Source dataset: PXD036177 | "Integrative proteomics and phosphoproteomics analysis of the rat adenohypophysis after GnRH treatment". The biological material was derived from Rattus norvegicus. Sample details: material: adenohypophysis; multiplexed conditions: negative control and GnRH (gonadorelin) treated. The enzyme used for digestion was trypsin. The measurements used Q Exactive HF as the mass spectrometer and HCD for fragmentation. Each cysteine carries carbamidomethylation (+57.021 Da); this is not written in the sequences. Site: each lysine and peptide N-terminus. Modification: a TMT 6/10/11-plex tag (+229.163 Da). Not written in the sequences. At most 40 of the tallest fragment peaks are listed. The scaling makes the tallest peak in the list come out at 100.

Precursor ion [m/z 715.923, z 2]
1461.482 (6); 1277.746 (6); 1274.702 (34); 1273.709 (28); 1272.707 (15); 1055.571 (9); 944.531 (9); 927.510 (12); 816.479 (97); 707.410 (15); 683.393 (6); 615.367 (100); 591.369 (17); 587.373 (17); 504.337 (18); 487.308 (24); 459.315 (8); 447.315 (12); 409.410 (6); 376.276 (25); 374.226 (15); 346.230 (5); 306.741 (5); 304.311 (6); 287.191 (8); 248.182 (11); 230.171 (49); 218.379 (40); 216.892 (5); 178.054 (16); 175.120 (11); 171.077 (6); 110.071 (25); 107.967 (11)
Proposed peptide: GSLQPQSGAK, confident, 99%
Elemental formula: C56[13C]8H109N15[15N]2O19; Theoretical neutral mass: 1429.8295 Da; Cleavages seen: 8 of 9; Protein match: Zinc finger protein 219 (Zfp219, A6KEF7); Position in protein: 574-583; Residues the ladder does not order: P5-Q6
Fragment matches: intact tag at 230.171, b1 at 287.191, a2 at 346.230, b2 at 374.226, y1 at 376.276, y2 at 447.315, a3 at 459.315, b3 at 487.308, y3 at 504.337, a4 at 587.373, y4 at 591.369, b4 at 615.367, p-NH3++ at 707.410, y6 at 816.479, b7 at 927.510, y7 at 944.531, b9 at 1055.571